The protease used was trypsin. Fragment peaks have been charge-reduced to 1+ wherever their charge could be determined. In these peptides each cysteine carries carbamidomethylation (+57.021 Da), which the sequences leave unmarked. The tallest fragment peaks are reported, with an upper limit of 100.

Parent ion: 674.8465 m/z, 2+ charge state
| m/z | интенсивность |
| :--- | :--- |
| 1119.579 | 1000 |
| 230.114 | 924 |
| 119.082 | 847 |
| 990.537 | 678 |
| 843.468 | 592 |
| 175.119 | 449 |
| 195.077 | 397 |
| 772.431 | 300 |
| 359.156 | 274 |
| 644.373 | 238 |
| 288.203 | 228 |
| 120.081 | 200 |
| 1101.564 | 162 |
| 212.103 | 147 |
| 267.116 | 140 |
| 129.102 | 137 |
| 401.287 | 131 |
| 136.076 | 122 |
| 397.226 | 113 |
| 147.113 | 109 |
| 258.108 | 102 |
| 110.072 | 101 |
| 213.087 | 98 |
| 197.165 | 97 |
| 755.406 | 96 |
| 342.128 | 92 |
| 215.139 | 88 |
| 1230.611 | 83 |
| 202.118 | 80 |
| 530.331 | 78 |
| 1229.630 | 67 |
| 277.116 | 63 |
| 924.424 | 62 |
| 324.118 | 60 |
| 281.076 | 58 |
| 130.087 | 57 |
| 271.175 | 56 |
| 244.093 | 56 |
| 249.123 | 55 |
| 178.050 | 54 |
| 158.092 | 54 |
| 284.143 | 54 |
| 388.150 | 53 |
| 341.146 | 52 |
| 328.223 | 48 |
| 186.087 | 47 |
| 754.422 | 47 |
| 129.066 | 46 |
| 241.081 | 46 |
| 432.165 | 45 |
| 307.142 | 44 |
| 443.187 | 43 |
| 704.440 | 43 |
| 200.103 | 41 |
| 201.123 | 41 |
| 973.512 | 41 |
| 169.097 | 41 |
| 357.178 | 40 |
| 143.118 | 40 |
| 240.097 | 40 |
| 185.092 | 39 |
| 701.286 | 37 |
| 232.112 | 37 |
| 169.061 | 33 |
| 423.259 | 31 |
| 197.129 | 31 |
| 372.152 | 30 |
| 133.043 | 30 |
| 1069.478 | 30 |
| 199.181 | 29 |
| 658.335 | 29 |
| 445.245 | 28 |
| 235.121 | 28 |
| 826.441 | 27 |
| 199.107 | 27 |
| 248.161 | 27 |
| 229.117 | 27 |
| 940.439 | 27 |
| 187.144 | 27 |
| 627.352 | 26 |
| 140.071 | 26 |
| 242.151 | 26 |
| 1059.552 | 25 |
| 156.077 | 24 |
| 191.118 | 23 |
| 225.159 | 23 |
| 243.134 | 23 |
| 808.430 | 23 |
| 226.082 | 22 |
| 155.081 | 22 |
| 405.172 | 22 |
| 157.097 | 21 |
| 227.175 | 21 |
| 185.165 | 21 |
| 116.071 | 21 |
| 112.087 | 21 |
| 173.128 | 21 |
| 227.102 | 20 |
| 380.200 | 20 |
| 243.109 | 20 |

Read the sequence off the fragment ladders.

With a charge of 2+, the precursor at m/z 674.8465 amounts to 1347.678 Da as a neutral molecule.

Take water plus a proton (19.018) as the start and read the y series from the C-terminus:
y1 175.119: +156.101 = R
y2 288.203: +113.084 = L/I
y3 401.287: +113.084 = L/I
y4 530.331: +129.044 = E
y5 644.373: +114.042 = N
y6 772.431: +128.058 = Q
y7 843.468: +71.037 = A
y8 990.537: +147.069 = F
y9 1119.579: +129.042 = E
Gap from the last y ion to MH+: 229.11 = a gap that may be Q + T (this step gives no order)

b series from the N-terminal end, starting value H+ (1.007):
b2 230.114: +229.107 = a gap that may be Q + T (this step gives no order)
b3 359.156: +129.042 = E

These singly charged ions give only part of the sequence: [229.107 Da]EFAQNELLR. L stands for leucine or isoleucine, which have the same mass.

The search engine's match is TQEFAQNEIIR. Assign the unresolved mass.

Gap 229.107 -> TQ (229.106)
Calculated mass 1347.678 Da; observed 1347.678 Da.

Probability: 0.99
Peak annotations: {"112.087": "imm(R-NH3)", "120.081": "imm(F)", "158.092": "y_1-NH3", "175.119": "y_1", "199.181": "internal II-CO", "200.103": "internal AQ", "202.118": "a_2", "212.103": "b_2-H2O", "213.087": "b_2-NH3", "215.139": "internal EI-CO", "226.082": "internal NE-H2O", "227.175": "internal II", "230.114": "b_2", "240.097": "internal QE-H2O", "243.109": "internal QN", "243.134": "internal EI", "244.093": "internal NE", "249.123": "internal EF-CO", "258.108": "internal QE", "271.175": "y_2-NH3", "277.116": "internal EF", "288.203": "y_2", "341.146": "b_3-H2O", "342.128": "b_3-NH3", "357.178": "internal NEI", "359.156": "b_3", "372.152": "internal QNE", "401.287": "y_3", "443.187": "internal AQNE", "530.331": "y_4", "627.352": "y_5-NH3", "644.373": "y_5", "754.422": "y_6-H2O", "755.406": "y_6-NH3", "772.431": "y_6", "826.441": "y_7-NH3", "843.468": "y_7", "973.512": "y_8-NH3", "990.537": "y_8", "1101.564": "y_9-H2O", "1119.579": "y_9", "1229.630": "y_10-H2O", "1230.611": "y_10-NH3"}